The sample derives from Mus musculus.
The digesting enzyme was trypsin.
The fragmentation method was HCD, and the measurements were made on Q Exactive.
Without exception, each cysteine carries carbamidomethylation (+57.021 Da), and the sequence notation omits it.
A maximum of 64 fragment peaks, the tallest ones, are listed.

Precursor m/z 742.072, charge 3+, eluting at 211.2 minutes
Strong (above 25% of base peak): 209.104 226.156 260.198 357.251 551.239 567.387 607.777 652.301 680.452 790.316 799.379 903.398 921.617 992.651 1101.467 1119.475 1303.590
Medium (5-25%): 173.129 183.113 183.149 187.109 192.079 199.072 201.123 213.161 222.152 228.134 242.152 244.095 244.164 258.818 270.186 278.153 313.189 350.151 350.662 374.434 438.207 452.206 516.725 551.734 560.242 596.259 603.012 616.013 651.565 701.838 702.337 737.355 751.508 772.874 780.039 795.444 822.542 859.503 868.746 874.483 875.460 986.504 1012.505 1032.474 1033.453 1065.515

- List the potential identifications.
    RGTDECAIESIAVAAIPIPKL | very strong, 99%

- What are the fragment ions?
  {"internal SI-28": 173.129, "internal SI-18": 183.113, "internal SI": 201.123, "internal PK": 226.156, "internal AVA": 242.152, "y2": 260.198, "internal AVAA": 313.189, "y3": 357.251, "b8^2+": 452.206, "b9^2+": 516.725, "b10-18^2+": 551.239, "b10^2+": 560.242, "y5": 567.387, "b11-18^2+": 607.777, "b12^2+": 652.301, "b13^2+": 701.838, "b14^2+": 737.355, "y7": 751.508, "b15^2+": 772.874, "b7": 790.316, "y8": 822.542, "b8": 903.398, "y9": 921.617, "y10": 992.651, "b10-18": 1101.467, "b10": 1119.475, "b12": 1303.590}

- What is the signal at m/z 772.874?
  m/z 772.874 represents b15^2+, namely the first 15 residues (RGTDECAIESIAVAA), charge 2+.

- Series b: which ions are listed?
  b7, b8, b9, b10, b12, b13, b14 and b15.

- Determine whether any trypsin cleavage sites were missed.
  2, namely after R1 and K20.